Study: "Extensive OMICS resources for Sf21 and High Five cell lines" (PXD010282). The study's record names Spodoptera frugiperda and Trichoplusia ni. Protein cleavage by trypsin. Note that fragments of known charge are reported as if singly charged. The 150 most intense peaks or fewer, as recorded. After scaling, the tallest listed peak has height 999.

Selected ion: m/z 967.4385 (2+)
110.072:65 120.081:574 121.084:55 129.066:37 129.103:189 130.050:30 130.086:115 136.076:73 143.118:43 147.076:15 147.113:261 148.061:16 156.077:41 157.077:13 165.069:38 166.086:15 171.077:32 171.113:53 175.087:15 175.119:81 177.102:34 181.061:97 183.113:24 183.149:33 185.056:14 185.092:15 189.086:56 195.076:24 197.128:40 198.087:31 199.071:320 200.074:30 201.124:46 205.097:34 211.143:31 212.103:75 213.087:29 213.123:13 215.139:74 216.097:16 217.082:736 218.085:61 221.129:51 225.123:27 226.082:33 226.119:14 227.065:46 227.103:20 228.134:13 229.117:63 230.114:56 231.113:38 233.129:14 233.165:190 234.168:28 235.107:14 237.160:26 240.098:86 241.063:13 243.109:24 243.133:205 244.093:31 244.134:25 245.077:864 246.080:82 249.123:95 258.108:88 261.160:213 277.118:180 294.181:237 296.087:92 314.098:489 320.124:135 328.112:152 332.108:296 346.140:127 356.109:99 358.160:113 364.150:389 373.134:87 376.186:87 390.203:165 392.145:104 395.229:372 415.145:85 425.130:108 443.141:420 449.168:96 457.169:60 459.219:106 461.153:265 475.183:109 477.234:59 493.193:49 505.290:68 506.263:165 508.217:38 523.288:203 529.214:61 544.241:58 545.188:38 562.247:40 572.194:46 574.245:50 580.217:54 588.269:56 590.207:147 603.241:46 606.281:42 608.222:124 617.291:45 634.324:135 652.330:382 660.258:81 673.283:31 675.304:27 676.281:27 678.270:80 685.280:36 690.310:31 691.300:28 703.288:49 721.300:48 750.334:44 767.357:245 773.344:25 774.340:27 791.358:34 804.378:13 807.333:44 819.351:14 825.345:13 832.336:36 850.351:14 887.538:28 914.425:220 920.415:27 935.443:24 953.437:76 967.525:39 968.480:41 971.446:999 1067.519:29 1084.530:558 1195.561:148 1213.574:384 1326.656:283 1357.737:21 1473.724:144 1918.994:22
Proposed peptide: DESEFLELGFDEQTFK
Assignment confidence: 0.99
Mods: none
Calculated monoisotopic mass: 1932.8629 Da
Mass error: -0.2 ppm
Backbone bonds with an ion: 14 of 15
Neutral mass: 1932.862 Da
Stretches of unproven order: D1-E2
Matched peaks:
120.081  immonium F
121.084  immonium F 13C
129.103  y1-H2O
130.086  y1-NH3
143.118  int. LG-CO
147.113  y1
171.113  int. LG
177.102  int. GF-CO
205.097  int. GF
212.103  int. QT-H2O
215.139  int. LE-CO
217.082  a2
218.085  a2 13C
221.129  int. TF-CO
225.123  int. LE-H2O
227.065  b2-H2O
230.114  int. QT
231.113  int. TF-H2O
233.165  int. FL-CO
234.168  int. FL-CO 13C
240.098  int. EQ-H2O
243.133  int. LE
245.077  b2
246.080  b2 13C
249.123  int. TF
258.108  int. EQ
261.160  int. FL
277.118  int. EF
294.181  y2
314.098  b3-H2O
320.124  int. GFD
332.108  b3
346.140  int. SEF-H2O
364.150  int. SEF
373.134  int. DEQ
390.203  int. EFL
392.145  int. FDE
395.229  y3
443.141  b4-H2O
449.168  int. GFDE
461.153  b4
477.234  int. SEFL
493.193  int. ESEF
506.263  y4-NH3
523.288  y4
590.207  b5-H2O
608.222  b5
634.324  y5-H2O
652.330  y5
703.288  b6-H2O
721.300  b6
750.334  y6-NH3
767.357  y6
832.336  b7-H2O
850.351  b7
914.425  y7
953.437  y8-H2O
971.446  y8
1084.530  y9
1195.561  y10-H2O
1213.574  y10
1326.656  y11
1473.724  y12